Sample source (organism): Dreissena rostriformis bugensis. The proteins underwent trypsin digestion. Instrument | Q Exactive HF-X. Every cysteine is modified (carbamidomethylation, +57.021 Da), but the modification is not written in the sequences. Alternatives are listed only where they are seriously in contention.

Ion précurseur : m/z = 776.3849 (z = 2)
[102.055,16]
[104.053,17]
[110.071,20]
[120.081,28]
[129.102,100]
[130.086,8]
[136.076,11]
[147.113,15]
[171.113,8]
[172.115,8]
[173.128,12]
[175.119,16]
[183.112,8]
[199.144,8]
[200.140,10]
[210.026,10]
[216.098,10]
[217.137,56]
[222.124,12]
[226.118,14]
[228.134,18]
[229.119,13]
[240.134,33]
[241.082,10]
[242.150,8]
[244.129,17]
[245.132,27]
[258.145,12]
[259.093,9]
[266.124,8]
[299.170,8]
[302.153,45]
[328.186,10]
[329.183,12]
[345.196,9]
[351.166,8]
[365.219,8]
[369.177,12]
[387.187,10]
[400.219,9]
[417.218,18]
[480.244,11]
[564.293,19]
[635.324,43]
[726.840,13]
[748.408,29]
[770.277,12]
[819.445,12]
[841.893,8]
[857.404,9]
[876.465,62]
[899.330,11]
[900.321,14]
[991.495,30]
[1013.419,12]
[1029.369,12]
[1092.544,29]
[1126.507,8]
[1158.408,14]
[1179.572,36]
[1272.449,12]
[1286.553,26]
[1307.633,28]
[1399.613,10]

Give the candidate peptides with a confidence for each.
MLGASTDGALAFGNAR (almost certain)

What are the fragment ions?
  876.465 y9
  217.137 a2
  302.153 b3
  635.324 y6
  1179.572 y12
  991.495 y10
  748.408 y7
  1092.544 y11
  1307.633 y14
  120.081 immonium F
  245.132 b2
  564.293 y5
  417.218 y4
  104.053 immonium M
  175.119 y1
  329.183 int. LGAS
  819.445 y8
  216.098 int. GAS
  242.150 int. LGA
  171.113 int. LG